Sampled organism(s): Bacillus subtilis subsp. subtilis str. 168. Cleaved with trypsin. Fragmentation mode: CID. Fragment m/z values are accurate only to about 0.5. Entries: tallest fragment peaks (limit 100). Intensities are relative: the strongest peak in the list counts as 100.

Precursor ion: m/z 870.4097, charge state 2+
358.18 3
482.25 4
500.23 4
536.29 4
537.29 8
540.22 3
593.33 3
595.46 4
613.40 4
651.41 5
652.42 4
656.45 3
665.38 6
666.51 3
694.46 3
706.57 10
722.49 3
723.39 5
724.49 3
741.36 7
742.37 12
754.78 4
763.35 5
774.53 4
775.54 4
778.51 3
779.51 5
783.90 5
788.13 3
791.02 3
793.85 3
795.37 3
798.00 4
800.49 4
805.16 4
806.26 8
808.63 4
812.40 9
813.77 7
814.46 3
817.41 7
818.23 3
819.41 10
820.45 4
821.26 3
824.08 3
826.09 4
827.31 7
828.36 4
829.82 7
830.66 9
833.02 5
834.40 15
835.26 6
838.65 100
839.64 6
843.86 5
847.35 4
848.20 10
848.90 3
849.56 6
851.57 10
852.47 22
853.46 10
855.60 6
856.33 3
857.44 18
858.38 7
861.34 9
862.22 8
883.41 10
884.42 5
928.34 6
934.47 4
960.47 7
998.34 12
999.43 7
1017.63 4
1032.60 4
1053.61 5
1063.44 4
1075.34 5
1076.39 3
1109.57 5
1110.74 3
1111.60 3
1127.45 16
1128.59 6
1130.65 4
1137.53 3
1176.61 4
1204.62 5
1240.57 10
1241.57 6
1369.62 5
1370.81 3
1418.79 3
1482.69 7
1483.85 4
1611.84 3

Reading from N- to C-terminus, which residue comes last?
K (lysine).

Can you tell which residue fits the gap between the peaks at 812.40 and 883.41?
The gap comes to 71.01. The residue that fits is alanine (A), residue mass 71.04.

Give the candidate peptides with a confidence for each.
KEIELEDAFENM(ox)GAK
Estimated probability: 99%
Runners-up: none close

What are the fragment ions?
857.44 b7, 1127.45 y10, 998.34 y9, 742.37 b6, 1240.57 y11, 883.41 y8, 861.34 precursor-H2O++, 812.40 y7, 806.26 y14++, 1482.69 y13, 999.43 y9 M+1, 858.38 b7 M+1, 1241.57 y11 M+1, 665.38 y6, 1128.59 y10 M+1, 1204.62 b10, 884.42 y8 M+1, 1369.62 y12, 1483.85 y13 M+1, 1176.61 a10, 613.40 b5, 536.29 y5, 482.25 b4-H2O, 795.37 y7-NH3, 1370.81 y12 M+1, 666.51 y6 M+1

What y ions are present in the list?
y5, y6, y7, y8, y9, y10, y11, y12, y13 and y14.

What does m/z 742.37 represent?
You are looking at b6 at m/z 742.37, which corresponds to the first 6 residues (KEIELE), charge 1+.

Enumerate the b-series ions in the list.
b5, b6, b7 and b10.